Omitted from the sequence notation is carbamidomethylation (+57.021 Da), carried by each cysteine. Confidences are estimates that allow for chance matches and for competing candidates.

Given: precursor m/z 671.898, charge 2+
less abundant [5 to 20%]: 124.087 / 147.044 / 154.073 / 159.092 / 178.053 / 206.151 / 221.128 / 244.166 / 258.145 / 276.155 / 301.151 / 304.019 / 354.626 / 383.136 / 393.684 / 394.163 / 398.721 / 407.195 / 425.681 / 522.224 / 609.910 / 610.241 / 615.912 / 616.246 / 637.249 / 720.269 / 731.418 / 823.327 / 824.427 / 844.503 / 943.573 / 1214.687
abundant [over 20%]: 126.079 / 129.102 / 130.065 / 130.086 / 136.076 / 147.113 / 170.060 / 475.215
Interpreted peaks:
731.418 y6
844.503 y7
943.573 y8
1214.687 y11
301.151 b3
159.092 immonium W
Top hit: KGDVVIVLTGWR (probable, 90%)
Chemical formula: C62H103N17O16
Theoretical neutral mass: 1341.7769 Da
Share of listed intensity explained: 11%
Bond coverage: 5 of 11
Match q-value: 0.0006
Order not fixed by the main ion series: G2-D3, V7-R12

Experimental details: Sample from Homo sapiens. Recorded for this sample: material: oocyte (single cell); time: germinal vesicle stage; treatment: none (immature). The sample was digested using trypsin. Fragmentation was carried out by HCD, with Q Exactive HF as the instrument.